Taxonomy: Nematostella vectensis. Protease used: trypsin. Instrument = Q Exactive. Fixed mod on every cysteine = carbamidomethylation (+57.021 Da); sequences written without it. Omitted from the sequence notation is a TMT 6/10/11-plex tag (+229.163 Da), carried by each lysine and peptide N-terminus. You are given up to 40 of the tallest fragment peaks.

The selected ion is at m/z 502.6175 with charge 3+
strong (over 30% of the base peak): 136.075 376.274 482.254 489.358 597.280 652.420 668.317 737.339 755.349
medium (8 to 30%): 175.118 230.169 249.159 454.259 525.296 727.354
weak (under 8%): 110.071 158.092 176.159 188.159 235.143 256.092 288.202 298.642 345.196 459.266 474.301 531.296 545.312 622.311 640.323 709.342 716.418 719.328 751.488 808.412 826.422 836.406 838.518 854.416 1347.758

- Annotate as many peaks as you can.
  y1 +K = 376.274, y2 +L = 489.358, y3 +Y = 652.420, y4 +V = 751.488, y5 +S = 838.518, b1 +D = 345.196, b2 +H = 482.254, b3 +D = 597.280, b4 +A = 668.317, b5 +S = 755.349, b6 +V = 854.416, b5-H2O = 737.339, b6-H2O = 836.406, a2 = 454.259, a4 = 640.323, a5 = 727.354, a6 = 826.422, immonium H = 110.071, immonium Y = 136.075, tag ion = 230.169

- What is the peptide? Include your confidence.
  DHDASVYLK
P(correct): 99%

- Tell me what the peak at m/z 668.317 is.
  At m/z 668.317: b4, corresponding to the first 4 residues (DHDA), charge 1+.

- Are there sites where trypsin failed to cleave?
  No, none.

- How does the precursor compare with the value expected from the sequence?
  The theoretical value, m/z 502.6170, yields a relative error of +1.0 ppm.

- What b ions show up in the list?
  b1, b2, b3, b4, b5 and b6.